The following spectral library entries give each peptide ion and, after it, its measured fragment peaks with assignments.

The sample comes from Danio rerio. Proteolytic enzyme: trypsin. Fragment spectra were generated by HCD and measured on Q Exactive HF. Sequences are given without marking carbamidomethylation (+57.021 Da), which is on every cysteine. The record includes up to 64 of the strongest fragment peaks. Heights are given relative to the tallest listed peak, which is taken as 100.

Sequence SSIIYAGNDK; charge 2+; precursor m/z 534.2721
147.076   6 a2,
147.113   15 y1,
165.102   9,
173.129   7 int. SI-CO,
175.072   14 b2,
175.119   11,
183.186   6,
185.166   6,
197.128   12,
199.181   18,
201.124   6 int. SI,
213.034   19,
215.140   13,
215.942   12,
215.968   81,
219.117   7,
259.109   7,
262.141   7 y2,
270.145   54 b3-H2O,
272.171   12,
288.155   27 b3,
293.294   6,
303.971   14,
304.013   11,
304.164   5,
327.772   5,
401.241   6 b4,
428.190   9,
433.203   25 y4,
504.241   37 y5,
505.236   7,
516.051   7,
580.272   15,
605.849   7,
667.304   100 y6,
691.308   6,
708.327   9,
780.387   73 y7,
780.527   7,
822.400   8,
824.431   7,
853.398   13,
854.410   20,
893.466   12 y8
Certainty: 99%